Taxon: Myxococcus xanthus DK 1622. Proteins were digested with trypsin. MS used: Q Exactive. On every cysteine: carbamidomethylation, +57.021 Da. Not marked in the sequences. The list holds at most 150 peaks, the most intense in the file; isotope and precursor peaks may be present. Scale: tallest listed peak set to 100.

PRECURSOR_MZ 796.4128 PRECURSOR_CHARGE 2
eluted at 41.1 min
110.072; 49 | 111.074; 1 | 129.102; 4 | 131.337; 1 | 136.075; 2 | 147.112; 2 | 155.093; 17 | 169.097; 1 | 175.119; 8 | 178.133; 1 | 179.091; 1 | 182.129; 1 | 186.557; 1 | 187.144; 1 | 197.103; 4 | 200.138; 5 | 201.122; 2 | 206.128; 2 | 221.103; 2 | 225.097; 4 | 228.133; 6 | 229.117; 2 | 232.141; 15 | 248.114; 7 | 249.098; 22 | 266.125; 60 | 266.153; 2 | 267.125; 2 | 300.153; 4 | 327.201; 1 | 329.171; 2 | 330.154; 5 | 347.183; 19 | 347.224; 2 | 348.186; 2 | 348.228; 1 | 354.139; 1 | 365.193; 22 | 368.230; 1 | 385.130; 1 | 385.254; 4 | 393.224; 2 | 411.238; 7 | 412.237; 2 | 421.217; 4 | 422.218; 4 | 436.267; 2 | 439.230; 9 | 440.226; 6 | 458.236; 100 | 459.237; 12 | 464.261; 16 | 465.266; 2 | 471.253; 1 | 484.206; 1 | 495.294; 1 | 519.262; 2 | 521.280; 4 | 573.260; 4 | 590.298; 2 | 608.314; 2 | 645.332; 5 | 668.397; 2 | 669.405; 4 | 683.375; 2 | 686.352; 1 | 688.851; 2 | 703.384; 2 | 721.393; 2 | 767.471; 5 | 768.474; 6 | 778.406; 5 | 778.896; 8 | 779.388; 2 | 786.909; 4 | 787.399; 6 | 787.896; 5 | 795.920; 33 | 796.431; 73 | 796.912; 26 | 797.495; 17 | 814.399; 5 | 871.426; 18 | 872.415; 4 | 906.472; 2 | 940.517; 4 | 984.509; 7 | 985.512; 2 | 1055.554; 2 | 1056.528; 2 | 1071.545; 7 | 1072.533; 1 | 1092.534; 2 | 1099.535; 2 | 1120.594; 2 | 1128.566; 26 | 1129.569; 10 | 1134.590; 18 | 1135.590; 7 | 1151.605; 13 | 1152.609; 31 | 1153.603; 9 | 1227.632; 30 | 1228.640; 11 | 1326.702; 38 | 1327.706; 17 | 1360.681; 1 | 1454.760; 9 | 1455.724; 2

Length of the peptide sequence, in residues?
Its length is 16 residues.

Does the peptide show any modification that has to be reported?
No reportable modification.

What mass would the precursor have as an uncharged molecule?
1590.811 Da, from (m/z − 1.00728) × 2.

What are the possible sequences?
{"HQVVGSLGGAIDPEGR": 0.99}

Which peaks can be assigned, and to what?
mz,ion
175.12,y1
232.14,y2
458.24,y4
573.26,y5
686.35,y6
814.40,y8
871.43,y9
984.51,y10
1071.55,y11
1128.57,y12
1227.63,y13
1326.70,y14
1454.76,y15
266.13,b2
365.19,b3
464.26,b4
521.28,b5
608.31,b6
721.39,b7
906.47,b10
1134.59,b12
1360.68,b14
440.23,y4-H2O
248.11,b2-H2O
249.10,b2-NH3
347.18,b3-H2O
590.30,b6-H2O
703.38,b7-H2O
436.27,a4
787.40,prec-H2O++
200.14,int(QV-CO)
201.12,int(SL)
228.13,int(QV)
229.12,int(ID)
300.15,int(AID)
327.20,int(QVV)
110.07,immonium H
111.07,immonium H isotope
267.13,b2 isotope
348.19,b3-H2O isotope
459.24,y4 isotope
465.27,b4 isotope
787.90,prec-H2O++ isotope
985.51,y10 isotope
1129.57,y12 isotope
1135.59,b12 isotope
1228.64,y13 isotope
1327.71,y14 isotope

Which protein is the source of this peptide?
Uncharacterized protein (MXAN_4641, Q1D3G6), residues 495 to 510.

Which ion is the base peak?
m/z 458.236 is assigned as y4, that is, the last 4 residues (PEGR), charge 1+.

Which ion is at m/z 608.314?
It is b6 at m/z 608.314: the first 6 residues (HQVVGS), charge 1+.

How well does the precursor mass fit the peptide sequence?
The m/z calculates to 796.4130, so the error is -0.2 ppm.